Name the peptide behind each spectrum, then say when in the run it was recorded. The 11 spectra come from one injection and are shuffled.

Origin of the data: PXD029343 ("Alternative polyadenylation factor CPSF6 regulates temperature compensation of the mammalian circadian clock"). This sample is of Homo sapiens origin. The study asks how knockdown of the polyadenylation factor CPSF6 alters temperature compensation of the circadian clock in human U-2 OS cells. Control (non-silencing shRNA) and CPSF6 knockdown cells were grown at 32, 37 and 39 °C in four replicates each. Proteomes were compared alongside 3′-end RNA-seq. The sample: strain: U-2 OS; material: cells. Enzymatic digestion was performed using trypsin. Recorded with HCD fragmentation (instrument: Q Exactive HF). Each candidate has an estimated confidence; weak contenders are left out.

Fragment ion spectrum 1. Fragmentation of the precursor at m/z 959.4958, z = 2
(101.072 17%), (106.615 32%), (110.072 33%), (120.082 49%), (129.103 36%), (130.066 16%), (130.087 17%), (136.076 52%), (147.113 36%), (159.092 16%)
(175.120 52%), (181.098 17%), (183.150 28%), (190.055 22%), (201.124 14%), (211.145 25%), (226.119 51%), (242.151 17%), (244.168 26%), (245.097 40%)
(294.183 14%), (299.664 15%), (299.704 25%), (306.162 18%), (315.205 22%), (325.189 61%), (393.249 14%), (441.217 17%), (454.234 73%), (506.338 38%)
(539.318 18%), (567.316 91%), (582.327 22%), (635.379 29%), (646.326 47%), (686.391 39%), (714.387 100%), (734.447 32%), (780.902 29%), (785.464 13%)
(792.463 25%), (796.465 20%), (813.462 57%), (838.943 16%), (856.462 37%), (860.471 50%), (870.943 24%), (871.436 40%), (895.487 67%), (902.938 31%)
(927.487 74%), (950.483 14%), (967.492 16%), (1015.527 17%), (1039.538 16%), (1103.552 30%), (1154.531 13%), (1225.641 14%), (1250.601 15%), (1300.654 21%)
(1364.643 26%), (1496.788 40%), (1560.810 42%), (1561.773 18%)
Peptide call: IPM[Oxidation]PVNFNEPLSM[Oxidation]LQR (90%)
Annotation: p-CH4SO²⁺ = 927.487, y1 = 175.120, y7 = 860.471, imm(F) = 120.082, y13 = 1560.810, y13-CH4SO = 1496.788, y15²⁺ = 902.938, y9 = 1103.552, y13²⁺ = 780.902, a2 = 183.150, y11 = 1364.643, b2 = 211.145, y15-CH4SO²⁺ = 870.943, y7-CH4SO = 796.465, imm(Q) = 101.072, y10 = 1250.601, b3-CH4SO = 294.183, p-H2O²⁺ = 950.483
tR = 81.0 min

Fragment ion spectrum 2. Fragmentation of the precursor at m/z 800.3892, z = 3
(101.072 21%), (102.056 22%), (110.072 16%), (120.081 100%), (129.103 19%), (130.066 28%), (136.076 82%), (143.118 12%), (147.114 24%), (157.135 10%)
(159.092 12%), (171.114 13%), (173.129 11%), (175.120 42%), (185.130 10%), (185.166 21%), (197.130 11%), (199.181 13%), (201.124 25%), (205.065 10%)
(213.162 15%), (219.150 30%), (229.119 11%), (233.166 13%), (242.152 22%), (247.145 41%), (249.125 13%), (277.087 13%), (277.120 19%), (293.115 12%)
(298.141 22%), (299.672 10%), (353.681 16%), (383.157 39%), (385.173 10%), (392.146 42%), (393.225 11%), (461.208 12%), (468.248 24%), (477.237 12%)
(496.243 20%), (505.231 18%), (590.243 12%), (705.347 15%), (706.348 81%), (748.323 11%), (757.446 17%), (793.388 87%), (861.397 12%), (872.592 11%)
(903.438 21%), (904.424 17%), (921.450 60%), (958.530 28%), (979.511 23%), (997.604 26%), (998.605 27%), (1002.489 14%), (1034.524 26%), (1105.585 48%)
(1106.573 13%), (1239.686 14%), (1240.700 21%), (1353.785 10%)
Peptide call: FEDLLSPAEYEALQSPSEAFR (99%)
Annotation: imm(F) = 120.081, y7 = 793.388, imm(Y) = 136.076, y6 = 706.348, y8 = 921.450, y10 = 1105.585, y1 = 175.120, b3 = 392.146, y9 = 1034.524, int. LS = 201.124, imm(E) = 102.056, int. PAE = 298.141, int. LQ = 242.152, imm(Q) = 101.072, y8-H2O = 903.438, b2 = 277.120, b4 = 505.231, y8-NH3 = 904.424, y6²⁺ = 353.681, b6 = 705.347, b9 = 1002.489, a2 = 249.125, int. EY = 293.115, a4 = 477.237, int. PAEY = 461.208, int. LS-CO = 173.129, y3 = 393.225, int. DL = 229.119, int. AL = 185.130, int. SPAE = 385.173, int. AL-CO = 157.135
tR = 99.7 min

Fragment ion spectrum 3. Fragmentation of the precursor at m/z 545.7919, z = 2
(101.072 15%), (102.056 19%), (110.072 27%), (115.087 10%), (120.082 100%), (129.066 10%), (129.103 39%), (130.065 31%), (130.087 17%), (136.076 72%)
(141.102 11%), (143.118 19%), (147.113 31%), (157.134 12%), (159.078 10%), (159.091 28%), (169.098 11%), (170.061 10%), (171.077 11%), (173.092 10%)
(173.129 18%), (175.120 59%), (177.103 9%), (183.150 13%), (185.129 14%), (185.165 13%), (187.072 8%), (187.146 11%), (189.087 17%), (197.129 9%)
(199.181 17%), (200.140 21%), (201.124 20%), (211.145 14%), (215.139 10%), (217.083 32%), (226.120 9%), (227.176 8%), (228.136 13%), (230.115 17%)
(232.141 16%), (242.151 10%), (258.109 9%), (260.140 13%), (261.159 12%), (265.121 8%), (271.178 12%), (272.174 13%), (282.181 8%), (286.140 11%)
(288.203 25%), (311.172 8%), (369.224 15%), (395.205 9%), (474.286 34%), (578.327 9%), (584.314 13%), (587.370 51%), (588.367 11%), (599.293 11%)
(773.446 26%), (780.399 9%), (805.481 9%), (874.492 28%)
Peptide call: TDTWLWLR (99%)
Annotation: y1 = 175.120, y4 = 587.370, y3 = 474.286, b2 = 217.083, imm(W) = 159.091, y6 = 874.492, y5 = 773.446, y2 = 288.203, a2 = 189.087, y2-NH3 = 271.178, b5-H2O = 599.293
tR = 84.4 min

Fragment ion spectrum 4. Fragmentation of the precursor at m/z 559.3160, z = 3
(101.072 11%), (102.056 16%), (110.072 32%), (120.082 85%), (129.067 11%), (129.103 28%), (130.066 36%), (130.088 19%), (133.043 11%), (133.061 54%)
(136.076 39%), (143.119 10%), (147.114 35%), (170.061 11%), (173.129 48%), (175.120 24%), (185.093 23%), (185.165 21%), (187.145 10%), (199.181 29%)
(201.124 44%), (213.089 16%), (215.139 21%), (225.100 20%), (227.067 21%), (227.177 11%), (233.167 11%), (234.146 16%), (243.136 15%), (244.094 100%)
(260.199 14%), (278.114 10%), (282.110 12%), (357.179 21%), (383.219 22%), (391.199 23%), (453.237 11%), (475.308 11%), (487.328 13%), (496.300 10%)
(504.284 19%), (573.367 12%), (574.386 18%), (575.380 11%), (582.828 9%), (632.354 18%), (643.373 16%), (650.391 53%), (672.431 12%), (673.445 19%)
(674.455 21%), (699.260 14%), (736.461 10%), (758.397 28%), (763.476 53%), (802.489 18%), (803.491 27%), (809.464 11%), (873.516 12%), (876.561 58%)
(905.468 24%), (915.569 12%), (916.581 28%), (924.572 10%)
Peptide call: DPSLVYQHLLYLSK (90%)
Annotation: imm(Y) = 136.076, y1 = 147.114, imm(H) = 110.072, y1-H2O = 129.103, a2 = 185.093, y1-NH3 = 130.088, y10²⁺ = 632.354, y2 = 234.146, b2 = 213.089, b3-H2O = 282.110, y7 = 873.516, imm(Q) = 101.072, y6 = 736.461, y9²⁺ = 582.828
tR = 83.7 min

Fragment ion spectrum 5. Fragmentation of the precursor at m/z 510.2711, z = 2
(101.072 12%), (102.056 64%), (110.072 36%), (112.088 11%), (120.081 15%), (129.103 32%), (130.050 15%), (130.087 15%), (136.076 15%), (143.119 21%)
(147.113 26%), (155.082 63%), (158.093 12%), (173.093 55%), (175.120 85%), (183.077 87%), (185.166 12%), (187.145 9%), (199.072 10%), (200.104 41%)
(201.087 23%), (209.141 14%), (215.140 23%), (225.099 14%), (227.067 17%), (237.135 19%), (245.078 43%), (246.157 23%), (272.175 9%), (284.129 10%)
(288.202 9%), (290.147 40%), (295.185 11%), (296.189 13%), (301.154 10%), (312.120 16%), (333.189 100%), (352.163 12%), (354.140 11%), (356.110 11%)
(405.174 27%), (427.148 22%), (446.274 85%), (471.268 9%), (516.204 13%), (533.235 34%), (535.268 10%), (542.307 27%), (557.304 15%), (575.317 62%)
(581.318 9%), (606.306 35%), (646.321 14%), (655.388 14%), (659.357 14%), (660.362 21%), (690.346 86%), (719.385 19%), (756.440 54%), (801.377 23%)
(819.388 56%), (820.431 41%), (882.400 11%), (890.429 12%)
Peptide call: AQTLAM[Oxidation]NVR (99%)
Annotation: b2-NH3 = 183.077, y1 = 175.120, y7-CH4SO = 756.440, y7 = 820.431, b2 = 200.104, y5 = 606.306, y5-CH4SO = 542.307, y6 = 719.385, y6-CH4SO = 655.388, y1-NH3 = 158.093, imm(Q) = 101.072, imm(R-NH3) = 112.088, y4 = 535.268, b3 = 301.154, y4-CH4SO = 471.268
Another precursor seems to contribute: IESHETANLQDDR, 3+, precursor 509.91. Ions: y2 = 290.147, y3 = 405.174, y4 = 533.235, y5 = 646.321, b8 = 882.400
tR = 18.2 min

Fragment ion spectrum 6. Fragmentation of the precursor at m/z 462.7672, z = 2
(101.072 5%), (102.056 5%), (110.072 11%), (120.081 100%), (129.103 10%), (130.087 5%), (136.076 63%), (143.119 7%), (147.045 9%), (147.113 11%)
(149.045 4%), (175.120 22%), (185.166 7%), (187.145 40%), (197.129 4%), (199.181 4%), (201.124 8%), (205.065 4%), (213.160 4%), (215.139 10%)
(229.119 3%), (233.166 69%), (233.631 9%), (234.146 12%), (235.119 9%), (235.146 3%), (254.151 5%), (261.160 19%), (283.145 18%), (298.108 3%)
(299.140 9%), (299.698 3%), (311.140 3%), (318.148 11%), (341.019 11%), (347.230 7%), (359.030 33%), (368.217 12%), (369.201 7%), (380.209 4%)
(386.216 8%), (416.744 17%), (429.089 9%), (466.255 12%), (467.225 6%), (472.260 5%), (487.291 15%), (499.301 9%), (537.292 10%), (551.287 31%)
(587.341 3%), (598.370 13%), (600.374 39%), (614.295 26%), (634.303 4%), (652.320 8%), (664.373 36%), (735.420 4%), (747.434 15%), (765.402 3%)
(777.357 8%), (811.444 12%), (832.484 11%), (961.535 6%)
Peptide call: LFIGM[Oxidation]ISK (99%)
Annotation: imm(F) = 120.081, a2 = 233.166, y6-CH4SO = 600.374, y6 = 664.373, y5 = 551.287, b2 = 261.160, y5-CH4SO = 487.291, y7 = 811.444, y2 = 234.146, int. IGM[Oxidation] = 318.148, y1 = 147.113, y1-H2O = 129.103, y3 = 347.230, y1-NH3 = 130.087
Another precursor seems to contribute: TLIVEPHVIPNR, 3+, precursor 463.28. Ions: y1 = 175.120, b2 = 215.139, y3 = 386.216, y4 = 499.301, y5 = 598.370, y7 = 832.484
tR = 53.8 min

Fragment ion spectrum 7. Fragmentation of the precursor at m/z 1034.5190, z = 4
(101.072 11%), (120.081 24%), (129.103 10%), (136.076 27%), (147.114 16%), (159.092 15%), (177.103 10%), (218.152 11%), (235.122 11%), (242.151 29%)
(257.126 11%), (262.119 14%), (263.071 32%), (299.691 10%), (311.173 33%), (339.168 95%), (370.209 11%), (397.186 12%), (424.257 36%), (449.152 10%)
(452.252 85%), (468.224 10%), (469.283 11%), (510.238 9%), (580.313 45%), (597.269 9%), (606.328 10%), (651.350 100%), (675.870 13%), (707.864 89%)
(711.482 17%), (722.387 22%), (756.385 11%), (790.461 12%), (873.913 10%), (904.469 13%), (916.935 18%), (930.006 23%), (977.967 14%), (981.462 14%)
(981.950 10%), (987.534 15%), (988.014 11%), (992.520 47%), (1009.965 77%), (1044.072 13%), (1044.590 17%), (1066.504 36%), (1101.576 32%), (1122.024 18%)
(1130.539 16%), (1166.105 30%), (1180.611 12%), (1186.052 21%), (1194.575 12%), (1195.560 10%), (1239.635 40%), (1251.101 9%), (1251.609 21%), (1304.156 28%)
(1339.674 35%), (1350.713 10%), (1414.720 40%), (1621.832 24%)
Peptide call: [Gln->pyro-Glu]-QNLLQAAGNVGQASGELLQQIGESDTDPHFQDALM[Oxidation]QLAK (90%)
Annotation: b6 = 651.350, b3 = 339.168, y12²⁺ = 707.864, b4 = 452.252, y18²⁺ = 1009.965, b10 = 992.520, b5 = 580.313, y12 = 1414.720, a4 = 424.257, y19²⁺ = 1066.504, a3 = 311.173, int. LQ = 242.151, imm(F) = 120.081, b7 = 722.387, y22²⁺+i = 1251.609, y21-NH3²⁺ = 1186.052, y20-NH3²⁺ = 1122.024, y16²⁺ = 916.935, y1 = 147.114, y20²⁺ = 1130.539, y18-CH4SO²⁺ = 977.967, y17²⁺ = 981.462, y12-CH4SO²⁺ = 675.870, y10 = 1180.611, y7 = 790.461, y21²⁺ = 1194.575, int. NLLQ = 469.283, int. QQ = 257.126, y2 = 218.152, int. PH = 235.122, int. LQQ = 370.209, imm(Q) = 101.072, y1-H2O = 129.103, y5 = 606.328, y22²⁺ = 1251.101
tR = 103.1 min

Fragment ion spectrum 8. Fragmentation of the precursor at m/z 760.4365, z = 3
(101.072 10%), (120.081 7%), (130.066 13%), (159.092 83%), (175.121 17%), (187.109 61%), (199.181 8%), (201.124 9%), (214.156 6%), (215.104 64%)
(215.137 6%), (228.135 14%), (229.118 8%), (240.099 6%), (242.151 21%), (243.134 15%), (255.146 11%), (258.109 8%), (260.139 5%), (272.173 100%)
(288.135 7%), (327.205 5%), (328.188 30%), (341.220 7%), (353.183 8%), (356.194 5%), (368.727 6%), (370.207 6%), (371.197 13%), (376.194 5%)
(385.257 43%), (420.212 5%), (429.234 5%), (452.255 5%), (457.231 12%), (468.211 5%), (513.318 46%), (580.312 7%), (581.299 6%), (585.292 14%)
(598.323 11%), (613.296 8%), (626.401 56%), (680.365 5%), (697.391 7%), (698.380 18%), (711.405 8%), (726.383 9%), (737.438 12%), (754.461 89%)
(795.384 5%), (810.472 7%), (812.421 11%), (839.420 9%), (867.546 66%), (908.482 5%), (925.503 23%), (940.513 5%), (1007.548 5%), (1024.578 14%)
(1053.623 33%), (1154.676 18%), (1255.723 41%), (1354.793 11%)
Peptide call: DVIEQLNLVTTWLQLQIPR (99%)
Annotation: y2 = 272.173, y6 = 754.461, imm(W) = 159.092, y7 = 867.546, b2 = 215.104, a2 = 187.109, y5 = 626.401, y4 = 513.318, y3 = 385.257, y10 = 1255.723, y8 = 1053.623, b3 = 328.188, b8 = 925.503, int. QL = 242.151, b6 = 698.380, y9 = 1154.676, y1 = 175.121, int. IE = 243.134, int. LN = 228.135, b9 = 1024.578, b5 = 585.292, int. IEQ = 371.197, y6-NH3 = 737.438, b4 = 457.231, y2-NH3 = 255.146, b7 = 812.421, y11 = 1354.793, imm(Q) = 101.072, int. VT = 201.124, int. IEQ-H2O = 353.183, int. EQ = 258.109, int. TW = 288.135, int. LNL = 341.220, int. EQ-H2O = 240.099, int. QL-CO = 214.156, int. TW-CO = 260.139, b9-NH3 = 1007.548, a4 = 429.234, b6-H2O = 680.365, int. QLN = 356.194, b8-NH3 = 908.482, int. NLV = 327.205
tR = 104.3 min

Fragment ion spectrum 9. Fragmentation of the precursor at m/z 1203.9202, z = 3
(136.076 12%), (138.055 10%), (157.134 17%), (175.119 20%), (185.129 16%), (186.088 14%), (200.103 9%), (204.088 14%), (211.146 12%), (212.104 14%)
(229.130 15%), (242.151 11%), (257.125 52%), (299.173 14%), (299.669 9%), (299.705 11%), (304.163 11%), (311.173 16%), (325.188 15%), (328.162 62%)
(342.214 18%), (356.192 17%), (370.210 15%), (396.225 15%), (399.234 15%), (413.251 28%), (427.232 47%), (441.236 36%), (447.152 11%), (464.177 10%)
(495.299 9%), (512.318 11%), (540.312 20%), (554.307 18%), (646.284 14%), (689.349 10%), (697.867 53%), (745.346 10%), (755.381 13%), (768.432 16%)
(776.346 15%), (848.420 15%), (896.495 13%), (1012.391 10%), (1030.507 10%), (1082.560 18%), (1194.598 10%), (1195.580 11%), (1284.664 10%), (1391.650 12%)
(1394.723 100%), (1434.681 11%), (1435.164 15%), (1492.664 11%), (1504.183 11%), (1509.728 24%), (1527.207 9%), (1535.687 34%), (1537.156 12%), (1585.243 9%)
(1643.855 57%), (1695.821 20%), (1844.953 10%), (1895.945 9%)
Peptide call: IAGGAAVSDSSSTSM[Oxidation]NVYSLSVDPNTWQTLLHER (99%)
Annotation: y11 = 1394.723, y11²⁺ = 697.867, int. AGGA = 257.125, y12 = 1509.728, y1 = 175.119, b7 = 540.312, a5 = 342.214, y4 = 554.307, a2 = 157.134, b2 = 185.129, y6 = 768.432, y14²⁺ = 848.420, b5 = 370.210, y5-H2O²⁺ = 325.188, b4 = 299.173, int. AGG = 186.088, int. PN = 212.104, y12²⁺ = 755.381, y7 = 896.495, imm(Y) = 136.076, b3 = 242.151, y25²⁺ = 1434.681, a7 = 512.318, y2 = 304.163, y11-NH3²⁺ = 689.349, int. GAA = 200.103, y27-NH3²⁺ = 1527.207, y16 = 1895.945, y28²⁺ = 1585.243
tR = 97.6 min

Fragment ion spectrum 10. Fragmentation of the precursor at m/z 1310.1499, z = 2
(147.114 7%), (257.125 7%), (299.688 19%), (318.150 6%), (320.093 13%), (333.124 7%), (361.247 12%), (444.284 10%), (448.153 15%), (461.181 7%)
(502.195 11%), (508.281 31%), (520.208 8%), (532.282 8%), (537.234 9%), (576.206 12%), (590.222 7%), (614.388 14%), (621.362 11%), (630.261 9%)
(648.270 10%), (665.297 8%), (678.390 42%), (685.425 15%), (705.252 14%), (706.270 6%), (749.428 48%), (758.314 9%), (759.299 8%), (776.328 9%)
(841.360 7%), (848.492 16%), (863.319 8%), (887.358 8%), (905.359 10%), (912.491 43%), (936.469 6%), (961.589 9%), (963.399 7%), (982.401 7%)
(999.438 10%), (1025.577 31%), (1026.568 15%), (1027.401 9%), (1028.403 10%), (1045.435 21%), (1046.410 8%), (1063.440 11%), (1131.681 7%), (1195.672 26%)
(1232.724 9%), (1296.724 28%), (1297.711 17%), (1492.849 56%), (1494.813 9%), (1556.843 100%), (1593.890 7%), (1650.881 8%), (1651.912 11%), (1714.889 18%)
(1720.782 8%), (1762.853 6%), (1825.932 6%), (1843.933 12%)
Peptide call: TVDGM[Oxidation]QQEGTPYTGILYAGIM[Oxidation]LTK (99%)
Annotation: y14 = 1556.843, y14-CH4SO = 1492.849, y7 = 749.428, y8 = 912.491, y6 = 678.390, y4 = 508.281, y9 = 1025.577, y12 = 1296.724, y11 = 1195.672, b10-H2O = 1045.435, y16 = 1714.889, y8-CH4SO = 848.492, y7-CH4SO = 685.425, int. DGM[Oxidation]Q = 448.153, y6-CH4SO = 614.388, int. DGM[Oxidation] = 320.093, y17 = 1843.933, y3 = 361.247, y5 = 621.362, b10 = 1063.440, b5-H2O = 502.195, b8 = 905.359, y4-CH4SO = 444.284, b6 = 648.270, b10-CH4SO = 999.438, b6-H2O = 630.261, y12-CH4SO = 1232.724, b7 = 776.328, b7-H2O = 758.314, b5 = 520.208, b8-H2O = 887.358, b7-NH3 = 759.299, b10-NH3 = 1046.410, int. PYTGI = 532.282, y11-CH4SO = 1131.681, int. QQ = 257.125, int. GM[Oxidation]QQ = 461.181, y15-CH4SO = 1593.890, int. GM[Oxidation]Q = 333.124, y1 = 147.114, int. GIM[Oxidation] = 318.150, y17-H2O = 1825.932
tR = 97.2 min

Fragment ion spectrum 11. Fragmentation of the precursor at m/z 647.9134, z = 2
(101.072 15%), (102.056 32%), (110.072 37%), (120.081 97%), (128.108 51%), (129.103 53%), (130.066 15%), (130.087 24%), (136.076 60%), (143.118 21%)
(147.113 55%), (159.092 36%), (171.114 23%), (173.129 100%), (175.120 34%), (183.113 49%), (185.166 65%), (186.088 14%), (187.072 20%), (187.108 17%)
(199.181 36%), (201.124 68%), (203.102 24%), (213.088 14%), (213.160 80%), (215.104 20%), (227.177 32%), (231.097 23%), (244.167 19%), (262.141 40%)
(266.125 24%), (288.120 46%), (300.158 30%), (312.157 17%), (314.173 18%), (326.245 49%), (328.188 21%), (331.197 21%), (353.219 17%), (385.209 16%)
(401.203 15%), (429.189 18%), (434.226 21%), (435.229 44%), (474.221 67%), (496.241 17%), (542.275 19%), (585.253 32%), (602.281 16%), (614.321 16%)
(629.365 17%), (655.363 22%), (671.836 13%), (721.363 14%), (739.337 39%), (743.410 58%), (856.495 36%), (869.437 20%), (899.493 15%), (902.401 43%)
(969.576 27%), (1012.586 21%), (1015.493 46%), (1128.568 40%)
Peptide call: VLILLGGNALSPK (99%)
Annotation: b2 = 213.160, a2 = 185.166, y8 = 743.410, y1 = 147.113, y1-H2O = 129.103, b3 = 326.245, y9 = 856.495, y10 = 969.576, y1-NH3 = 130.087, y3 = 331.197, y2 = 244.167, y3-NH3 = 314.173, y6 = 629.365
Another precursor seems to contribute: VTEGLVDVILYHQPDDK, 3+, precursor 647.67. Ions: b2 = 201.124, y2 = 262.141, y4 = 474.221, y5 = 602.281, y6 = 739.337, y7 = 902.401, y8 = 1015.493, y9 = 1128.568
tR = 80.4 min